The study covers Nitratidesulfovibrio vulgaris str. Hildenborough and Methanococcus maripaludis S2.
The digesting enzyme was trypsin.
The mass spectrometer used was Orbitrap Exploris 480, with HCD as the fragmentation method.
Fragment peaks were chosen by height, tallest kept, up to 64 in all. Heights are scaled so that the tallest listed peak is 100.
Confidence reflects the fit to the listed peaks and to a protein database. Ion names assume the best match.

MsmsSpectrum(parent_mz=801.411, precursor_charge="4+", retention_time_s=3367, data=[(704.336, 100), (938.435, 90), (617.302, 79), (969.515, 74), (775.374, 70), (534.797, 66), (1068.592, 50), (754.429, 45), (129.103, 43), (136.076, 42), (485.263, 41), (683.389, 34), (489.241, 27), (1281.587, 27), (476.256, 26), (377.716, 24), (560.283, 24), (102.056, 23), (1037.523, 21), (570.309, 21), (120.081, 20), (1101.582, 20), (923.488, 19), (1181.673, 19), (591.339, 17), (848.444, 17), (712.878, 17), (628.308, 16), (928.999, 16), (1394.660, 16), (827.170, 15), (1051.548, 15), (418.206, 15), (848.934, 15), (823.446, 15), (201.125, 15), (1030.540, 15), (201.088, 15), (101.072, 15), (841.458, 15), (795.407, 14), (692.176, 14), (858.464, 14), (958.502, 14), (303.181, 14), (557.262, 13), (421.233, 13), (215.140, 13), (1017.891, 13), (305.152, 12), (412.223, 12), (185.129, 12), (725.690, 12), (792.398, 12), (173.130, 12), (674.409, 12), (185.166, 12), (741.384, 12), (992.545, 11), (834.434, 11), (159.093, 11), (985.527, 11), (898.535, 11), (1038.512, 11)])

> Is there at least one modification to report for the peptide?
No modifications to list.

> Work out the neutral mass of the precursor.
Evaluating 4 × (m/z − 1.00728) gives 3201.615 Da.

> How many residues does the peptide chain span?
Number of residues: 31.

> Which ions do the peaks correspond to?
* 303.18 = y2
* 418.21 = y3
* 489.24 = y4
* 560.28 = y5
* 617.30 = y6
* 704.34 = y7
* 775.37 = y8
* 938.44 = y9
* 1037.52 = y10
* 1281.59 = y12
* 1394.66 = y13
* 570.31 = b5
* 683.39 = b6
* 754.43 = b7
* 377.72 = b7 2+
* 841.46 = b8
* 421.23 = b8 2+
* 969.52 = b9
* 485.26 = b9 2+
* 1068.59 = b10
* 534.80 = b10 2+
* 1181.67 = b11
* 591.34 = b11 2+
* 712.88 = b14 2+
* 848.44 = b17 2+
* 823.45 = b8-H2O
* 412.22 = b8-H2O 2+
* 476.26 = b9-H2O 2+
* 1051.55 = b10-NH3
* 185.13 = internal-LA
* 201.09 = internal-AE
* 101.07 = Q immonium
* 102.06 = E immonium
* 136.08 = Y immonium

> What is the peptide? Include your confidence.
NRGLELASQVLADGAAEILDEVYASGAADRQ
Probability correct: 99%

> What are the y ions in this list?
y2, y3, y4, y5, y6, y7, y8, y9, y10, y12 and y13.

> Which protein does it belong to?
Porphobilinogen deaminase (hemC, Q72AV0, Nitratidesulfovibrio vulgaris), residues 285 to 315.

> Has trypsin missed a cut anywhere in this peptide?
The chain stayed uncut after R2 and R30, which makes 2.